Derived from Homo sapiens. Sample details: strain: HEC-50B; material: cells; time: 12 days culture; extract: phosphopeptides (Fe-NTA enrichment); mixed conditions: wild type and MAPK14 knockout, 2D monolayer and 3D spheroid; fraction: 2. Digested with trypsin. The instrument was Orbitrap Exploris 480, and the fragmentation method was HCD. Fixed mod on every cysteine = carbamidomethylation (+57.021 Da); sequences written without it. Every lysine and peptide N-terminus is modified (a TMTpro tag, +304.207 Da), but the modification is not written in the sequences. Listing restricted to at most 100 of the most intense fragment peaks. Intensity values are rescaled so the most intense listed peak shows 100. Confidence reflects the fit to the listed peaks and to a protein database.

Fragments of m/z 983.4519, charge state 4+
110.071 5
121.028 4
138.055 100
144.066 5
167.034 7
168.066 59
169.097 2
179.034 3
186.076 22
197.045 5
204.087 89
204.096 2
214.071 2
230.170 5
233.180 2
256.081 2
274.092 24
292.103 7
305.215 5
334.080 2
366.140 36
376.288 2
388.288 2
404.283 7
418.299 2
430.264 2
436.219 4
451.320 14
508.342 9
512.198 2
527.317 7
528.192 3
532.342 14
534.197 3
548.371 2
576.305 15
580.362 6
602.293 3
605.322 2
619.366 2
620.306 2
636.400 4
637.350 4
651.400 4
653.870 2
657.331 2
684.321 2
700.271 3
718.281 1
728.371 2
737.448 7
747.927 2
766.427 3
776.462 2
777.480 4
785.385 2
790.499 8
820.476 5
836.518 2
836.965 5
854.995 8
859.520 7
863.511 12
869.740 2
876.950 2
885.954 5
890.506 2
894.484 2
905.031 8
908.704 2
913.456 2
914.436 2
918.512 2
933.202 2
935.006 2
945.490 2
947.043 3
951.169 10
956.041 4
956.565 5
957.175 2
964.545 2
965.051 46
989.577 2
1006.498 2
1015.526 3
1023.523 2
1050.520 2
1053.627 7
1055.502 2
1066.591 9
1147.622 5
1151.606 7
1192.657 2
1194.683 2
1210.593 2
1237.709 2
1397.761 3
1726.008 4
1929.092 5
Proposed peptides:
#1 VQPFNVTQGK with an N-glycan of about 2205 Da, composition not settled | highly likely, 90%
Assignments: 138.055 [oxonium HexNAc fragment]; 144.066 [oxonium HexNAc fragment]; 168.066 [oxonium HexNAc-2H2O]; 186.076 [oxonium HexNAc-H2O]; 204.087 [oxonium HexNAc]; 274.092 [oxonium NeuAc-H2O]; 292.103 [oxonium NeuAc]; 305.215 [cleaved tag]; 366.140 [oxonium HexHexNAc]; 376.288 [a1]; 404.283 [b1]; 451.320 [y1]; 508.342 [y2]; 528.192 [oxonium Hex2HexNAc]; 532.342 [b2]; 636.400 [y3]; 737.448 [y4]; 776.462 [b4]; 836.518 [y5]; 863.511 [Y0^2]; 890.506 [b5]; 965.051 [Y1^2]; 989.577 [b6]; 1066.591 [Y2^2]; 1147.622 [Y3^2]; 1194.683 [y8]; 1726.008 [Y0]; 1929.092 [Y1]